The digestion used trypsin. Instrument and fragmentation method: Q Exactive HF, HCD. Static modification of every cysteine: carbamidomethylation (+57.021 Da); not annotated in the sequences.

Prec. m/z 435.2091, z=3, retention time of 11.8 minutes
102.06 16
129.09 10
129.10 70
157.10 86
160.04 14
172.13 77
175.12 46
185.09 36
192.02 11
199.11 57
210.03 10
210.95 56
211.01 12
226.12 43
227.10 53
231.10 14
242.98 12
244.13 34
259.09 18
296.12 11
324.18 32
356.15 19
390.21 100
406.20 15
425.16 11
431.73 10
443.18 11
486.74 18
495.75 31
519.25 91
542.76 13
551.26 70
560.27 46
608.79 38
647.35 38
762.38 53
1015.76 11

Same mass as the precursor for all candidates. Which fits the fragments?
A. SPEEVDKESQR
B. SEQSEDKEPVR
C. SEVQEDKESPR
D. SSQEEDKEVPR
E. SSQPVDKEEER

SPEEVDKESQR (A). Count the b and y ions that match: 11 for A, 2 for B, 2 for C, 2 for D and 2 for E.

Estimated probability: 0.99
Fragment ions: {"E immonium": 102.06, "a2": 157.10, "y1": 175.12, "b2": 185.09, "PE-CO internal": 199.11, "PE internal": 227.10, "EE-CO internal": 231.10, "DK internal": 244.13, "EE internal": 259.09, "b3-H2O": 296.12, "y5++": 324.18, "PEE internal": 356.15, "y3": 390.21, "y10+++": 406.20, "b4-H2O": 425.16, "b4": 443.18, "y8-H2O++": 486.74, "y8++": 495.75, "y4": 519.25, "y9-H2O++": 551.26, "y9++": 560.27, "y10++": 608.79, "y5": 647.35, "y6": 762.38}